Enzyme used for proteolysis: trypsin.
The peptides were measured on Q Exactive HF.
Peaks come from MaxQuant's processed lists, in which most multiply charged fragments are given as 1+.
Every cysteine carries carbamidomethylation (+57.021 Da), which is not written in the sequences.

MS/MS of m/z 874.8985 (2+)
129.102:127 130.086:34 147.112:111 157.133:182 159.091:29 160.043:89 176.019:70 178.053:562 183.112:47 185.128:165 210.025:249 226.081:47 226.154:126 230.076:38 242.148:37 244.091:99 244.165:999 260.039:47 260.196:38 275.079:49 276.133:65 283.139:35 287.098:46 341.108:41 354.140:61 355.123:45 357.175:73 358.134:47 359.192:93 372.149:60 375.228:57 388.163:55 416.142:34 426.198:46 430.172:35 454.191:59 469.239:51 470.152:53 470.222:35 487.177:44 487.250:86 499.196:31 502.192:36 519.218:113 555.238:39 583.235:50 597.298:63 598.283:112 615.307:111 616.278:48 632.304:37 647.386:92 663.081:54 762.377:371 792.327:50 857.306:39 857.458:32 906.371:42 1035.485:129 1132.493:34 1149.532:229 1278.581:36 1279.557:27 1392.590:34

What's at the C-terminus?
Lysine, K.

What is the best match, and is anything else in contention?
1) IAGDNENCLFQQDPK, secure

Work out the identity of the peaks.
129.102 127 y1-H2O
130.086 34 y1-NH3
147.112 111 y1
157.133 182 a2
159.091 29 ?
160.043 89 ?
176.019 70 ?
178.053 562 ?
183.112 47 ?
185.128 165 b2
210.025 249 ?
226.081 47 internal NE-H2O
226.154 126 y2-H2O
230.076 38 internal DN
242.148 37 b3
244.091 99 internal NE
244.165 999 y2
260.039 47 ?
260.196 38 ?
275.079 49 internal NC
276.133 65 internal FQ
283.139 35 ?
287.098 46 internal GDN
341.108 41 ?
354.140 61 ?
355.123 45 ?
357.175 73 b4
358.134 47 internal NEN
359.192 93 y3
372.149 60 internal QQD
375.228 57 ?
388.163 55 internal NCL
416.142 34 internal GDNE
426.198 46 ?
430.172 35 ?
454.191 59 b5-NH3
469.239 51 y4-H2O
470.152 53 ?
470.222 35 y4-NH3
487.177 44 ?
487.250 86 y4
499.196 31 ?
502.192 36 ?
519.218 113 internal FQQD
555.238 39 ?
583.235 50 b6-NH3
597.298 63 y5-H2O
598.283 112 y5-NH3
615.307 111 y5
616.278 48 ?
632.304 37 ?
647.386 92 ?
663.081 54 ?
762.377 371 y6
792.327 50 ?
857.306 39 b8-NH3
857.458 32 ?
906.371 42 ?
1035.485 129 y8
1132.493 34 ?
1149.532 229 y9
1278.581 36 y10
1279.557 27 ?
1392.590 34 ?

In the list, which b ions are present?
b2, b3 and b4.

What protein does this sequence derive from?
Cystatin-13 (Cst13, Q80ZN5), residues 97 to 111.